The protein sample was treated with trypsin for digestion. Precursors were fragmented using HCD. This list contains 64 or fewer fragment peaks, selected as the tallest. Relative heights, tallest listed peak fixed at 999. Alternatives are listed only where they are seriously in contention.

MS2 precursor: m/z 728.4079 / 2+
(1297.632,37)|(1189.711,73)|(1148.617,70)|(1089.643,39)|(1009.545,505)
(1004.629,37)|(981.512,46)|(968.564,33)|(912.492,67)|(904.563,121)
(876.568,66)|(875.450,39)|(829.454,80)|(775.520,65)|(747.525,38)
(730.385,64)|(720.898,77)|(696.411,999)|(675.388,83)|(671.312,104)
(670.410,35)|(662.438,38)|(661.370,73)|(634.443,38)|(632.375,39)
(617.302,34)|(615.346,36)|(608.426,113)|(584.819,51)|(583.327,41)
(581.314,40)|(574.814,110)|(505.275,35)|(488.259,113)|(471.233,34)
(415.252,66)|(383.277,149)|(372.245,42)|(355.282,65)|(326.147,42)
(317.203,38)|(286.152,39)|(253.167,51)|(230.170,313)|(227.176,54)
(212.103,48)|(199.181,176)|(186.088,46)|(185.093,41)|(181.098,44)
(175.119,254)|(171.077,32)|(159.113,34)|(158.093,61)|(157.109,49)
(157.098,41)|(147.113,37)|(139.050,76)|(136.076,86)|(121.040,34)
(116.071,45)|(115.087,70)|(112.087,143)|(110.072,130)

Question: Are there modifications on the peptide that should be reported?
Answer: Yes, specifically oxidation on M5.

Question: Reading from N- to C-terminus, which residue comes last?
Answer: Arginine, written R.

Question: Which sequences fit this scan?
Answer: LIRPM[Oxidation]VLEQGQR [very likely, 95%]

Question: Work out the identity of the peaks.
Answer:
y(1) 175.12
y(4) 488.26
y(5) 617.30
y(6) 730.39
y(7) 829.45
b(2) 227.18
b(3) 383.28
b(8) 968.56
y(1)-H2O 157.11
y(1)-NH3 158.09
y(2)-NH3 286.15
y(4)-NH3 471.23
y(8)-CH4SO 912.49
y(9)-CH4SO 1009.55
b(6)-CH4SO 662.44
b(7)-CH4SO 775.52
b(8)-CH4SO 904.56
b(10)-CH4SO 1089.64
a(2) 199.18
a(3) 355.28
parent-CH4SO^2+ 696.41
imm R-NH3 112.09

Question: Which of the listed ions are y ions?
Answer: y1, y4, y5, y6 and y7.